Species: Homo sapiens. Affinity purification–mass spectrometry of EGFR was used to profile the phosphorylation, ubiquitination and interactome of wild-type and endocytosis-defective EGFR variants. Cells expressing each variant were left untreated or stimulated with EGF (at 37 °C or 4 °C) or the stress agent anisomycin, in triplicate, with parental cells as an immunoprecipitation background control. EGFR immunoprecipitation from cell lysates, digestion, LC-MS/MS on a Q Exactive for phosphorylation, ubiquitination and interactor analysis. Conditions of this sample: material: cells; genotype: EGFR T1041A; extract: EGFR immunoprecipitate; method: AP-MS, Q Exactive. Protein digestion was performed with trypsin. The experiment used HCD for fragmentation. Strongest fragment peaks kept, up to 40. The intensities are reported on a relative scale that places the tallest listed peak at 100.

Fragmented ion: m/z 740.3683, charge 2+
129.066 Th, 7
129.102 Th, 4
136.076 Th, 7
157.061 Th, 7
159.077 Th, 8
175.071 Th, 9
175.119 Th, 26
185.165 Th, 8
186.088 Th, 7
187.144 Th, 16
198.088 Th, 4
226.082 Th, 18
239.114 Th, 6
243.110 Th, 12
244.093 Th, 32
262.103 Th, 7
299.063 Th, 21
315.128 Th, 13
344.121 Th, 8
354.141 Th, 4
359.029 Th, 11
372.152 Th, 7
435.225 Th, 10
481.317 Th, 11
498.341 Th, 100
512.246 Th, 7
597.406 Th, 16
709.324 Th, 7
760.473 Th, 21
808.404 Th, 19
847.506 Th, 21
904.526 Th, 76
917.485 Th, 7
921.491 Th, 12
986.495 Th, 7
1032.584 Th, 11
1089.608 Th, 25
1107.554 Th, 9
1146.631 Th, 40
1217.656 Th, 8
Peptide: SSSAGGQGSYVPLLR via the M+1 peak, very likely, 90%
Mods: none
Formula: C63H103N19O22
Intensity explained: 72%
Bonds covered: 11 of 14
Source protein: Lipolysis-stimulated lipoprotein receptor (LSR, Q86X29)
Protein's organism: Homo sapiens
Peak labels: 129.066 is int(AG); 136.076 is immonium Y; 157.061 is b2-H2O+; 159.077 is int(SA); 175.071 is b2+; 175.119 is y1+; 186.088 is int(GQ); 243.110 is int(GGQ); 244.093 is b3-H2O+; 262.103 is b3+; 315.128 is b4-H2O+; 372.152 is b5-H2O+; 481.317 is y4-NH3+; 498.341 is y4+; 597.406 is y5+; 760.473 is y6+; 847.506 is y7+; 904.526 is y8+; 1032.584 is y9+; 1089.608 is y10+; 1146.631 is y11+; 1217.656 is y12+